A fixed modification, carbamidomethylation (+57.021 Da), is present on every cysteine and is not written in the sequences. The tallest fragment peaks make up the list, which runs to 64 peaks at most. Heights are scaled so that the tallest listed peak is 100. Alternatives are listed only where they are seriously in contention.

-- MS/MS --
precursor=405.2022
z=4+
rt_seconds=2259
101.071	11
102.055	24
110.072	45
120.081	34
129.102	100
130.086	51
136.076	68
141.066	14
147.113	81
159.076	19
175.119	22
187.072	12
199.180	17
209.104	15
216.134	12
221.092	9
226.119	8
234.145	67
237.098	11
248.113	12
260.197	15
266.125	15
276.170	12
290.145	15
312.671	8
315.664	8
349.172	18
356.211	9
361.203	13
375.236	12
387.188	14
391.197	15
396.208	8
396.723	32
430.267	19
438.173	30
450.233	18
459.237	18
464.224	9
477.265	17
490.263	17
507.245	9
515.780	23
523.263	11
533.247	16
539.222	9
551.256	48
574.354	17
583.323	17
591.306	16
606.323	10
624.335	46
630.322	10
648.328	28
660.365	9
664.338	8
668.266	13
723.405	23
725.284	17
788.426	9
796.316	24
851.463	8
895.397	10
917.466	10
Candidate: VGAHGSEEGAVFKDSK
Confidence: 99%
Matched intensity: 51%
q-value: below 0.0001
Source protein: Cytoskeleton-associated protein 4 (Ckap4, Q8BMK4)
Protein positions: 362-377
Species: Mus musculus
Order not fixed by the main ion series: V1-A3, H4-E8, G9-A10
Peak identities: Imm-E (102.06), Imm-H (110.07), Imm-F (120.08), a2 (129.10), y1-NH3 (130.09), y1 (147.11), int(EG-CO) (159.08), int(EG) (187.07), int(AH) (209.10), y2-H2O (216.13), y2 (234.15), int(GAH) (266.13), int(FK) (276.17), y5++ (312.67), y3 (349.17), int(VFK) (375.24), int(FKD) (391.20), y13+++ (464.22), y4 (477.27), int(VFKD) (490.26), y5-H2O (606.32), y5 (624.34), y6 (723.41), y8 (851.46), b10 (895.40)

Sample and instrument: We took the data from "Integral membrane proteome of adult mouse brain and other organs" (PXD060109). Sample source (organism): Mus musculus. Conditions of this sample: genotype: wild type; material: forebrain; extract: integral membrane fraction (carbonate-extracted); time: adult. Digestion protease: trypsin.